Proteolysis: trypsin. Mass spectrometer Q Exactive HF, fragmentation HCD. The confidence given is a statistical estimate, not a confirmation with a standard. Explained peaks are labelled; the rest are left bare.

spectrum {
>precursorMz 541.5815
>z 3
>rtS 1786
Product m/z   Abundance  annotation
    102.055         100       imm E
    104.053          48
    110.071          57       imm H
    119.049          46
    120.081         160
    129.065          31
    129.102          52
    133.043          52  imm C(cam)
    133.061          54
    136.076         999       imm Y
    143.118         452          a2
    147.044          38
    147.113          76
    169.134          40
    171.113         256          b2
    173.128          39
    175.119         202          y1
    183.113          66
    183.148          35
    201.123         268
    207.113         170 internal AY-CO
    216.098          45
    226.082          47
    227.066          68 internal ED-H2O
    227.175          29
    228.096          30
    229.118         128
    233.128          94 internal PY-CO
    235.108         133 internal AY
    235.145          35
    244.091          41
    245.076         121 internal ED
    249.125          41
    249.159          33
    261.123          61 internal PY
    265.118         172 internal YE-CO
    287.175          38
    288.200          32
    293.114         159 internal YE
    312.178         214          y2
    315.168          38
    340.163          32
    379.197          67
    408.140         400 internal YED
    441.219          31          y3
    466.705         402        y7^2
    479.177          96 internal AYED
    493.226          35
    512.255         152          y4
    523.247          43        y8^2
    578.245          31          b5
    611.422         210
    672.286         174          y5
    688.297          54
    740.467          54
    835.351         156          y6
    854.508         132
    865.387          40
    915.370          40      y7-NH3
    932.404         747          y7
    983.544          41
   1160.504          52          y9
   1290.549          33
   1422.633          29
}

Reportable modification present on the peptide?
Yes, record carbamidomethylation on C9.

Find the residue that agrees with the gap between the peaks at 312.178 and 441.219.
The spacing comes out at 129.041. That corresponds to glutamate (E), residue mass 129.043.

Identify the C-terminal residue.
Arginine (R).

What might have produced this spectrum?
VAYEDIPYC(cam)AEHR
Match confidence: 0.99
Likely also present: VENEPIIIR (2+), giving b2 229.12, y2 288.20, y5 611.42, y6 740.47, y7 854.51, y8 983.54